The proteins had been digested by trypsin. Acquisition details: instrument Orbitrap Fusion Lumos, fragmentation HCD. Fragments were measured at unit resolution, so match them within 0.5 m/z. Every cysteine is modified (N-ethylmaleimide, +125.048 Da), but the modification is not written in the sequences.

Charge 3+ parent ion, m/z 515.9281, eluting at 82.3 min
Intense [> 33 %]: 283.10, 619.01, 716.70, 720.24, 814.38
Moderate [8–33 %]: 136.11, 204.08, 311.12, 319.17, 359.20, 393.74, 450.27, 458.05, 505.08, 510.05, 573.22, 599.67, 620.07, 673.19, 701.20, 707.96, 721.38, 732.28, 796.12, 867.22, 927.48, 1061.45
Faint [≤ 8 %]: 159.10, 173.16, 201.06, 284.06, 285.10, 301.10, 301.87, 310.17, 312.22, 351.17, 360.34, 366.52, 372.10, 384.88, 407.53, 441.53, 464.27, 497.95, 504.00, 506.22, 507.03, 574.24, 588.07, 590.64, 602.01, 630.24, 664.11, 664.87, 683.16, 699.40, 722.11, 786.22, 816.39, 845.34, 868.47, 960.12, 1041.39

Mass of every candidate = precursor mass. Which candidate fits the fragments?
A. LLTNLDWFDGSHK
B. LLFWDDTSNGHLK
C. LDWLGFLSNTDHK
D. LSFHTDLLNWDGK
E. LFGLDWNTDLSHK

LSFHTDLLNWDGK, candidate D. How many b and y ions match? 2 for A, 2 for B, 9 for C, 21 for D and 7 for E.

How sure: firm
Ion assignments: 204.08 y2, 319.17 y3, 505.08 y4, 619.01 y5, 310.17 y5(2+), 732.28 y6, 366.52 y6(2+), 845.34 y7, 1061.45 y9, 599.67 y10(2+), 673.19 y11(2+), 716.70 y12(2+), 201.06 b2, 701.20 b6, 351.17 b6(2+), 814.38 b7, 927.48 b8, 464.27 b8(2+), 1041.39 b9, 707.96 y12-H2O(2+), 173.16 a2, 510.05 precursor-H2O(3+), 159.10 immonium W, 506.22 y4 M+1, 620.07 y5 M+1